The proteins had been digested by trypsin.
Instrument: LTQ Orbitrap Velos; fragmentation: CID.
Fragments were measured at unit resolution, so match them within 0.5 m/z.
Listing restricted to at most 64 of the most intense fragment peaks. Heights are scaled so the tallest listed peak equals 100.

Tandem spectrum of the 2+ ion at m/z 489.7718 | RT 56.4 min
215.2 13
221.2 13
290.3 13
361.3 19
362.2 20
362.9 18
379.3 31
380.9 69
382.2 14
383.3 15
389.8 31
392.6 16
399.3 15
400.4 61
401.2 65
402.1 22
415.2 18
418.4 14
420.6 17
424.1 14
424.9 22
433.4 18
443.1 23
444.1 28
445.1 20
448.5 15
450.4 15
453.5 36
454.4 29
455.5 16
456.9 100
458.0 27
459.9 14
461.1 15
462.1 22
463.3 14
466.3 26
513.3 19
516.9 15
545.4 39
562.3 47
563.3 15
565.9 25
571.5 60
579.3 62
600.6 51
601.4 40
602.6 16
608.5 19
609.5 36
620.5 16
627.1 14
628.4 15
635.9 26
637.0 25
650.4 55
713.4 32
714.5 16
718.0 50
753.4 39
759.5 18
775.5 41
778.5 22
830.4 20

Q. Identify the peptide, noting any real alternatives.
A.
#1 LSQALSFGR (99%)

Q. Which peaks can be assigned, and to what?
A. 379.3: y3 +FGR, 466.3: y4 +S, 579.3: y5 +L, 290.3: y5++, 650.4: y6 +A, 778.5: y7 +Q, 389.8: y7++, 433.4: y8++ +S, 513.3: b5, 361.3: y3-H2O, 362.2: y3-NH3, 382.2: b4-H2O

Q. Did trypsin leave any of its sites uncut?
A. Zero.

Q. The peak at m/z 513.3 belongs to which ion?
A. The signal at m/z 513.3 is annotated b5: the first 5 residues (LSQAL), charge 1+.